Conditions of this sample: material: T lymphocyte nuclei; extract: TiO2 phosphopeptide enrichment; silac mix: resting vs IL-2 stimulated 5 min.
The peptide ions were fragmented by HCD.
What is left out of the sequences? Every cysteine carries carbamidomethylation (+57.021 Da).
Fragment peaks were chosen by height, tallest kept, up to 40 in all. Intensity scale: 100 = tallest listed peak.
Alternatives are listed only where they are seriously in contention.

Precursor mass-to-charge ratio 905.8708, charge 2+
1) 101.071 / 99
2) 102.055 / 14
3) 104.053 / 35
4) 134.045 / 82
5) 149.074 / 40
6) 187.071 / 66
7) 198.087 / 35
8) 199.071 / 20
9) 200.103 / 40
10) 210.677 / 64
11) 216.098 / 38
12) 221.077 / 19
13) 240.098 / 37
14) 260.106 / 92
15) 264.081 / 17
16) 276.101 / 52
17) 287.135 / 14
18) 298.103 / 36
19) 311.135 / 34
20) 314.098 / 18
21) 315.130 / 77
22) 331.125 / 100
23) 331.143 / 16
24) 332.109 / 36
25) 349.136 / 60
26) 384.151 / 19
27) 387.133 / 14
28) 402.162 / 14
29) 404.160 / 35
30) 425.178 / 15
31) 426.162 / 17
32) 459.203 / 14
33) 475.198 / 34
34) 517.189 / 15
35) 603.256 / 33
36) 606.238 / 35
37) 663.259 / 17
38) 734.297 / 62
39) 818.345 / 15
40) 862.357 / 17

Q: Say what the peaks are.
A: y1 +D (134.05) | y2 +S (221.08) | y3 +Q (349.14) | y6 +QGE (663.26) | b2 +MQ (260.11) | b3 +A (331.14) | b4 +Q (459.20) | b5 +M[Oxidation] (606.24) | b6 +Q (734.30) | b7 +Q (862.36) | y3-H2O (331.13) | y3-NH3 (332.11) | y5-H2O (517.19) | int GE (187.07) | int QS-H2O (198.09) | int QA (200.10) | int QS (216.10) | int QM[Oxidation] (276.10) | int SQA (287.14) | int QGE (315.13) | int GEQS (402.16) | int QM[Oxidation]Q (404.16) | int QAQM[Oxidation] (475.20) | Imm-Q (101.07) | Imm-E (102.06) | Imm-M (104.05)

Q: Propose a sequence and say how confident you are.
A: MQAQM[Oxidation]QQSQAQGEQSD (confidence 98%)